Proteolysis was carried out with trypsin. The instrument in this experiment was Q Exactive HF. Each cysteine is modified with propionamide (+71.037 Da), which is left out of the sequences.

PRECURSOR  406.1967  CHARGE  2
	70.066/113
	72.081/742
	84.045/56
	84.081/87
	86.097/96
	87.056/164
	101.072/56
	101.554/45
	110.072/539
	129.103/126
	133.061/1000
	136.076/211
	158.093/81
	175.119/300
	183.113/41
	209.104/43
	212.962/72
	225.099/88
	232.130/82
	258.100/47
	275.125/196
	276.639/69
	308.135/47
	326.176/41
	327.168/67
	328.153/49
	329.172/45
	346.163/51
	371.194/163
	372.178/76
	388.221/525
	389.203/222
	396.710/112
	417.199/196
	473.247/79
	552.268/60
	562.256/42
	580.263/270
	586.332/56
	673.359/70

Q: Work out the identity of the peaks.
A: 72.08 = imm(V), 87.06 = imm(N), 110.07 = imm(H), 133.06 = y1, 136.08 = imm(Y), 209.10 = b4²⁺, 232.13 = y2, 275.13 = b2, 328.15 = b3-H2O, 346.16 = b3, 389.20 = a4, 417.20 = b4, 552.27 = a5, 562.26 = b5-H2O, 580.26 = b5

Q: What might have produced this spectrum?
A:
* HHAAYVN 0.98

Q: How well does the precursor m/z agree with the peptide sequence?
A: The calculated m/z equals 406.1959; accordingly, the error equals +1.9 ppm.